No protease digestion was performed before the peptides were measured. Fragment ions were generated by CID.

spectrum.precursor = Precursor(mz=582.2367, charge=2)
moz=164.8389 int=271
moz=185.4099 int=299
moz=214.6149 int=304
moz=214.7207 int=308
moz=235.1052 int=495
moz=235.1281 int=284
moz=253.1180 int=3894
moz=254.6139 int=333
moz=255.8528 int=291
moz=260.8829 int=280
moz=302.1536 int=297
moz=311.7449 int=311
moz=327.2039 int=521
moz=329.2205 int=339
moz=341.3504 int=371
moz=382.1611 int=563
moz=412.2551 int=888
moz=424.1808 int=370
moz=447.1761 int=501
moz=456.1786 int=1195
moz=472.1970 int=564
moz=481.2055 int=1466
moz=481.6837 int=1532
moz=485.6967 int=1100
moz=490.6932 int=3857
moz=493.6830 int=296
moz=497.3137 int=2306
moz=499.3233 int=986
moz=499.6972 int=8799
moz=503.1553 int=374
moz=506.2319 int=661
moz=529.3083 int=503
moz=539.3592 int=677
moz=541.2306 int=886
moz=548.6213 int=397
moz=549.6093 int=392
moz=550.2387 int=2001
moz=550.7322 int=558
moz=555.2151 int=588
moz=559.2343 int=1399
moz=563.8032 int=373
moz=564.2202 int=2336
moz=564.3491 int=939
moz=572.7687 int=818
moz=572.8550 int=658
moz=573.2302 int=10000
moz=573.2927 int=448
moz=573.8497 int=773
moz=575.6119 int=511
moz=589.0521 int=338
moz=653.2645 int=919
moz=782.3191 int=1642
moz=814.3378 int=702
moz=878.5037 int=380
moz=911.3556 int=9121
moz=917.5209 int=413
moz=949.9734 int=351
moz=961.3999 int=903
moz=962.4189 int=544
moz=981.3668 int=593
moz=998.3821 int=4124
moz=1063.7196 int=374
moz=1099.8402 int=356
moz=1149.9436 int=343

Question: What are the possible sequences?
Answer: SDFRM[+15.9949]EESF
Est. probability: 99%

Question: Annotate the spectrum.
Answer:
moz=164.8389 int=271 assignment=?
moz=185.4099 int=299 assignment=?
moz=214.6149 int=304 assignment=?
moz=214.7207 int=308 assignment=?
moz=235.1052 int=495 assignment=y2-H2O
moz=235.1281 int=284 assignment=?
moz=253.1180 int=3894 assignment=y2
moz=254.6139 int=333 assignment=?
moz=255.8528 int=291 assignment=?
moz=260.8829 int=280 assignment=?
moz=302.1536 int=297 assignment=?
moz=311.7449 int=311 assignment=?
moz=327.2039 int=521 assignment=?
moz=329.2205 int=339 assignment=?
moz=341.3504 int=371 assignment=?
moz=382.1611 int=563 assignment=y3
moz=412.2551 int=888 assignment=?
moz=424.1808 int=370 assignment=?
moz=447.1761 int=501 assignment=b7-H2O++
moz=456.1786 int=1195 assignment=b7++
moz=472.1970 int=564 assignment=y7-H2O++
moz=481.2055 int=1466 assignment=y7++
moz=481.6837 int=1532 assignment=?
moz=485.6967 int=1100 assignment=?
moz=490.6932 int=3857 assignment=b8-H2O++
moz=493.6830 int=296 assignment=?
moz=497.3137 int=2306 assignment=?
moz=499.3233 int=986 assignment=?
moz=499.6972 int=8799 assignment=b8++
moz=503.1553 int=374 assignment=?
moz=506.2319 int=661 assignment=b4
moz=529.3083 int=503 assignment=?
moz=539.3592 int=677 assignment=?
moz=541.2306 int=886 assignment=?
moz=548.6213 int=397 assignment=?
moz=549.6093 int=392 assignment=?
moz=550.2387 int=2001 assignment=parent-CH4SO++
moz=550.7322 int=558 assignment=?
moz=555.2151 int=588 assignment=?
moz=559.2343 int=1399 assignment=?
moz=563.8032 int=373 assignment=?
moz=564.2202 int=2336 assignment=?
moz=564.3491 int=939 assignment=?
moz=572.7687 int=818 assignment=?
moz=572.8550 int=658 assignment=?
moz=573.2302 int=10000 assignment=parent-H2O++
moz=573.2927 int=448 assignment=?
moz=573.8497 int=773 assignment=?
moz=575.6119 int=511 assignment=?
moz=589.0521 int=338 assignment=?
moz=653.2645 int=919 assignment=b5
moz=782.3191 int=1642 assignment=b6
moz=814.3378 int=702 assignment=y6
moz=878.5037 int=380 assignment=?
moz=911.3556 int=9121 assignment=b7
moz=917.5209 int=413 assignment=?
moz=949.9734 int=351 assignment=?
moz=961.3999 int=903 assignment=y7
moz=962.4189 int=544 assignment=?
moz=981.3668 int=593 assignment=b8-NH3
moz=998.3821 int=4124 assignment=b8
moz=1063.7196 int=374 assignment=?
moz=1099.8402 int=356 assignment=?
moz=1149.9436 int=343 assignment=?

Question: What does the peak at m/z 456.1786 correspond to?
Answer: That peak, m/z 456.1786, is b7++: the first 7 residues (SDFRMEE), charge 2+.

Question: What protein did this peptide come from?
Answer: Lamina-associated polypeptide 2, isoforms beta/gamma (TMPO, P42167), residues 378 to 386.

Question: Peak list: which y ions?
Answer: y2, y3, y6 and y7.